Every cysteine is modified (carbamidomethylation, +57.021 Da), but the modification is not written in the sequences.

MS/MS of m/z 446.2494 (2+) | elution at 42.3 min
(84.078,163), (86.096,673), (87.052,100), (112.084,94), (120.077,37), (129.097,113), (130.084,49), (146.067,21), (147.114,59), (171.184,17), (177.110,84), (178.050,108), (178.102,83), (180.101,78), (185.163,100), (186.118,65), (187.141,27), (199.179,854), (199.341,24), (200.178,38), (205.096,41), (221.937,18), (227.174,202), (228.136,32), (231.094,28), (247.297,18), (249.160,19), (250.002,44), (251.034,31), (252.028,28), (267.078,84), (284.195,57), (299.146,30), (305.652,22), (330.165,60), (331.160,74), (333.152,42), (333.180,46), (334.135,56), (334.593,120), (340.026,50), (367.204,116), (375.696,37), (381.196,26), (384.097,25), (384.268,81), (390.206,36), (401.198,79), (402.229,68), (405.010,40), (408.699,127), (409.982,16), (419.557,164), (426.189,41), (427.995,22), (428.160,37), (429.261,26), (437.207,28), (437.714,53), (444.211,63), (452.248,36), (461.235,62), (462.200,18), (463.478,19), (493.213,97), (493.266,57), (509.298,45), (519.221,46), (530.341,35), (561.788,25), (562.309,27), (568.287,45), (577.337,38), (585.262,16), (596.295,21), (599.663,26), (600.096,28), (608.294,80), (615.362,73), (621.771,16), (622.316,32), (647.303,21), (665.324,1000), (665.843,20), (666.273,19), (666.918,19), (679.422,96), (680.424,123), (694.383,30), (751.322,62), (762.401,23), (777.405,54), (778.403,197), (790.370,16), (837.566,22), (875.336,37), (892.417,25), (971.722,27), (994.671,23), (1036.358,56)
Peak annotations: {"147.114": "y1 +K", "333.180": "y3 +EG", "461.235": "y4 +Q", "608.294": "y5 +F", "665.324": "y6 +G", "778.403": "y7 +L", "227.174": "b2 +LL", "284.195": "b3 +G", "130.084": "y1-NH3", "444.211": "y4-NH3", "647.303": "y6-H2O", "381.196": "y7-NH3^2+", "199.179": "a2", "205.096": "internal GF", "333.152": "internal GFQ", "462.200": "internal GFQE", "86.096": "imm(L/I)"}
Peptide call: LLGFQEGK 99%
Modified residues: none; Cleavages seen: 6 of 7; From protein: Uncharacterized protein (L484_019511, W9RBP9); Order not shown by the fragments: E6-G7

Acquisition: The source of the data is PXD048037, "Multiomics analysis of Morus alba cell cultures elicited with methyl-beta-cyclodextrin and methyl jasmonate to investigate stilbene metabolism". Sample: Morus alba. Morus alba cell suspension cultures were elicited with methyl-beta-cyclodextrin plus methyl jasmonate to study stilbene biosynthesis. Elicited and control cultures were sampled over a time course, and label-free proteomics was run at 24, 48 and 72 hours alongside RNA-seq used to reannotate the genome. Conditions of this sample: material: suspension culture cells; extract: total protein, phenol extraction, tryptic digest; time: 72 h. Proteins were cut into peptides with trypsin. Acquisition: CID on 6550 iFunnel Q-TOF LC/MS.